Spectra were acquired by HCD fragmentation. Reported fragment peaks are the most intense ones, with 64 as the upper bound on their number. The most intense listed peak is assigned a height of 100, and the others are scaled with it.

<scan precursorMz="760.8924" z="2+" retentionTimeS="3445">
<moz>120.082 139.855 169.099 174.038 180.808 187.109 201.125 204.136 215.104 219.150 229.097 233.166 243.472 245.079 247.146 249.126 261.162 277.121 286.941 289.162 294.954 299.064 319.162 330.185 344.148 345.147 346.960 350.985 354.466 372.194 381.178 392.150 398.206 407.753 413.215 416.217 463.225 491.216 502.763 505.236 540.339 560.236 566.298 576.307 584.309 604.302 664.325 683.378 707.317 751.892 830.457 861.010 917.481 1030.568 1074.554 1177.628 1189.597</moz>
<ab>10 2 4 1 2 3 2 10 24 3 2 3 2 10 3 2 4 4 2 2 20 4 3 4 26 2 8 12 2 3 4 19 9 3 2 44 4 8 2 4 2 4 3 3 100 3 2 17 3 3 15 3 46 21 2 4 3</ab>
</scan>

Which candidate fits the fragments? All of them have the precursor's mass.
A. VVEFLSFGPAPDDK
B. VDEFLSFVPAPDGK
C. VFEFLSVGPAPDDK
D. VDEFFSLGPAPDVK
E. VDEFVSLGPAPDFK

B, sequence VDEFLSFVPAPDGK.

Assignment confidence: confident, 99%
What each peak is:
F immonium 120.08
int(PA) 169.10
a2 187.11
int(LS) 201.13
y2 204.14
b2 215.10
int(FV-CO) 219.15
int(FL-CO) 233.17
int(DE) 245.08
int(FV) 247.15
int(EF-CO) 249.13
int(FL) 261.16
int(EF) 277.12
y3 319.16
b3 344.15
int(PAPD) 381.18
int(DEF) 392.15
y4-H2O 398.21
y4 416.22
a4 463.23
b4 491.22
int(DEFL) 505.24
y6-H2O 566.30
a5 576.31
y6 584.31
b5 604.30
y7 683.38
precursor-H2O 2+ 751.89
y9 917.48
y10 1030.57
y11 1177.63